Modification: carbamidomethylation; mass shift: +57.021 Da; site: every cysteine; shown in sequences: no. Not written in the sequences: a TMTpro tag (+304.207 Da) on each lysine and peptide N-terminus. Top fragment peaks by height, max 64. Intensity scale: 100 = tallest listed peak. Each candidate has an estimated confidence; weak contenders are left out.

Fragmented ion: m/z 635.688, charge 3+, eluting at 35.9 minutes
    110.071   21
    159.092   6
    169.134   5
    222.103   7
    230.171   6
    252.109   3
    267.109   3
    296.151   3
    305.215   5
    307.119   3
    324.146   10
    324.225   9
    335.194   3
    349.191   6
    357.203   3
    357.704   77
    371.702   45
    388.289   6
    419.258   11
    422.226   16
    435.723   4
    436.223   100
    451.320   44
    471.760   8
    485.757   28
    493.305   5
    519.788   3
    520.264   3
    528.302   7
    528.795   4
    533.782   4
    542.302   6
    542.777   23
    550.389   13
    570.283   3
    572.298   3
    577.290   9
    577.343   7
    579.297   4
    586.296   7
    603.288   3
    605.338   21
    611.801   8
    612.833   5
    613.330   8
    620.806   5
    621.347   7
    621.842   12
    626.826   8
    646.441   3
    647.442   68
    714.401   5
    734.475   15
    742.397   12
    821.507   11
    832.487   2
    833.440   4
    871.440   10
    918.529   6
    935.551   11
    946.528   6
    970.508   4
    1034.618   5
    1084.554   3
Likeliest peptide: NWHEVNSSPVK (99%)
Modifications: only the fixed ones
Molecular formula: C73[13C]14H135N19[15N]4O24
Intensity explained: 67%
Cleavages seen: 10 of 10
From protein: Myomesin 2 (Myom2, Q14BI5)
Position in protein: 756-766
Residues the ladder does not order: none
Annotation:
- 436.223: b4++
- 647.442: y3
- 371.702: b3++
- 451.320: y1
- 485.757: b5++
- 542.777: b6++
- 110.071: immonium H
- 605.338: b2
- 734.475: y4
- 550.389: y2
- 742.397: b3
- 821.507: y5
- 935.551: y6
- 419.258: b1
- 324.146: int WH
- 871.440: b4
- 577.290: b7-H2O++
- 324.225: y3++
- 577.343: a2
- 586.296: b7++
- 159.092: immonium W
- 918.529: y6-NH3
- 305.215: cleaved tag
- 1034.618: y7
- 620.806: b8-H2O++
- 714.401: a3
- 970.508: b5
- 296.151: int WH-CO
- 267.109: int HE
- 1084.554: b6

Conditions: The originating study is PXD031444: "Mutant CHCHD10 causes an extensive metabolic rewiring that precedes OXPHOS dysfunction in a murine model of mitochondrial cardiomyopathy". The sample was sourced from Mus musculus. Recorded for this sample: material: heart. Digest: trypsin. Instrument: Orbitrap Fusion Lumos (fragmentation by HCD).